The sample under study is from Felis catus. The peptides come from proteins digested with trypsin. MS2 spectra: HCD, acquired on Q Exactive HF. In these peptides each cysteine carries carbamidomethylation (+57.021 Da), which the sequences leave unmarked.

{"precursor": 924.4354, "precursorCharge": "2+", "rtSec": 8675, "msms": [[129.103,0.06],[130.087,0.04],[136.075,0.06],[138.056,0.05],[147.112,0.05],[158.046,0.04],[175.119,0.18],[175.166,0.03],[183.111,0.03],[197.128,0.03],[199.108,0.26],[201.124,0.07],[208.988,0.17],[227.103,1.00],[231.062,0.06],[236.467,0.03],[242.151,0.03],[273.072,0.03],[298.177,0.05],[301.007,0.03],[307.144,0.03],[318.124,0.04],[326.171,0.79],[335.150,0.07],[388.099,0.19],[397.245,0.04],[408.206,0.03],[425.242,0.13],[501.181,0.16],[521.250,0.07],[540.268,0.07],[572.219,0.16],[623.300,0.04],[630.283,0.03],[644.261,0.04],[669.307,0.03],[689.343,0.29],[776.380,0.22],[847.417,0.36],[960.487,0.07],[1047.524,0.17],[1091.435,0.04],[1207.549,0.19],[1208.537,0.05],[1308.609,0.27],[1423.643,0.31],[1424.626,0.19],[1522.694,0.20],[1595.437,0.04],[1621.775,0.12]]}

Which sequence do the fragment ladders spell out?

The precursor appears at m/z 924.4354 with charge 2+; its neutral mass is 1846.856 Da.

With water plus a proton (19.018) as the starting point, the y ladder from the C-terminus reads:
y1 175.119: +156.101 = R
y2 335.150: +160.031 = C(+57.02)
y4 521.250: +186.100 = a gap that may be S + V (this step gives no order)
y6 689.343: +168.093 = a gap that may be A + P (this step gives no order)
y7 776.380: +87.037 = S
y8 847.417: +71.037 = A
y9 960.487: +113.070 = L/I
y10 1047.524: +87.037 = S
y11 1207.549: +160.025 = C(+57.02)
y12 1308.609: +101.060 = T
y13 1423.643: +115.034 = D
y14 1522.694: +99.051 = V
y15 1621.775: +99.081 = V
MH+ - last y ion: 226.09 = a gap that may be E + P (this step gives no order)

b ladder, starting at 1.007 for a proton, read from the N-terminus:
b2 227.103: +226.096 = a gap that may be E + P (this step gives no order)
b3 326.171: +99.068 = V
b4 425.242: +99.071 = V
b5 540.268: +115.026 = D

These singly charged ions give only part of the sequence: [gap 226.096]VVDTCSLAS[gap 168.093][gap 186.100]CR. L = Leu or Ile.

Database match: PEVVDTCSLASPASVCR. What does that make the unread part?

226.096: PE, 226.095 by calculation
168.093: PA, 168.090 by calculation
186.100: SV, 186.100 by calculation
Its calculated mass is 1846.855 Da, and the precursor gives 1846.856.

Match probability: 99%
Ions assigned: y1 (175.119), a2 (199.108), SL internal (201.124), b2 (227.103), a3 (298.177), y2-NH3 (318.124), b3 (326.171), y2 (335.150), a4 (397.245), b4 (425.242), y4 (521.250), b5 (540.268), b6-H2O (623.300), y6 (689.343), y7 (776.380), y8 (847.417), y9 (960.487), y10 (1047.524), y11 (1207.549), y12 (1308.609), y13 (1423.643), y14 (1522.694), y15 (1621.775)